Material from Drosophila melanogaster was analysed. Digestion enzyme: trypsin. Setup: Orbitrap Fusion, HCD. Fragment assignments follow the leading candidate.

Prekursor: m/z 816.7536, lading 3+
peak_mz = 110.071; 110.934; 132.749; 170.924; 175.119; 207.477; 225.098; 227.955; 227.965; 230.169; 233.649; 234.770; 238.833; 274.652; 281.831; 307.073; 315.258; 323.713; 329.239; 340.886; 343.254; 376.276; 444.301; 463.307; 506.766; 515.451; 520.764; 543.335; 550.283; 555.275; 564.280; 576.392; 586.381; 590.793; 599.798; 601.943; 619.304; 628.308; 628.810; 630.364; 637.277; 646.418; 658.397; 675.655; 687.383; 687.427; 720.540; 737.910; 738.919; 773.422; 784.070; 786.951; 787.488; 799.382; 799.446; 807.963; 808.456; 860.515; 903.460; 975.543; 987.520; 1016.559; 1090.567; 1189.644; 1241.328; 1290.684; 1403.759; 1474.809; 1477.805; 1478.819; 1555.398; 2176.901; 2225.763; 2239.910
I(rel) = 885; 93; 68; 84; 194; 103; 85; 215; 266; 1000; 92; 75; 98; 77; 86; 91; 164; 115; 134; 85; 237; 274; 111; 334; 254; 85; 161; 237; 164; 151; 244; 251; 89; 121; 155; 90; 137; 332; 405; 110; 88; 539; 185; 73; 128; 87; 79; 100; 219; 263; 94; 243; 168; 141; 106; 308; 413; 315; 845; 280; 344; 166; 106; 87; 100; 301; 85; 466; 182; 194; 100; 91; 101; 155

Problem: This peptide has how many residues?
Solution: Residues: 19.

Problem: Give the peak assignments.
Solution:
  110.071 immonium H
  230.169 whole tag
  329.239 b1
  376.276 y1
  463.307 y2
  520.764 b8^2+
  543.335 b3
  555.275 b9-H2O^2+
  564.280 b9^2+
  576.392 y3
  590.793 b10-H2O^2+
  599.798 b10^2+
  619.304 b11-H2O^2+
  628.308 b11^2+
  628.810 b11^2+ iso1
  630.364 b4
  687.383 b5
  687.427 y4-NH3
  787.488 y5-CH4SO
  799.382 b14^2+
  903.460 b7
  1016.559 y7-CH4SO

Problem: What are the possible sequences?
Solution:
  [TMT6plex]-VVDSGTDHSAGINDM[Oxidation]QLSK[TMT6plex] (99%)

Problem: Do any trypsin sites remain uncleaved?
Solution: None.

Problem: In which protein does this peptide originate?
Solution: Eukaryotic translation initiation factor 3 subunit I (eIF3i, O02195), residues 182 to 200.

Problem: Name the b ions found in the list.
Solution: b1, b3, b4, b5, b7, b8, b9, b10, b11 and b14.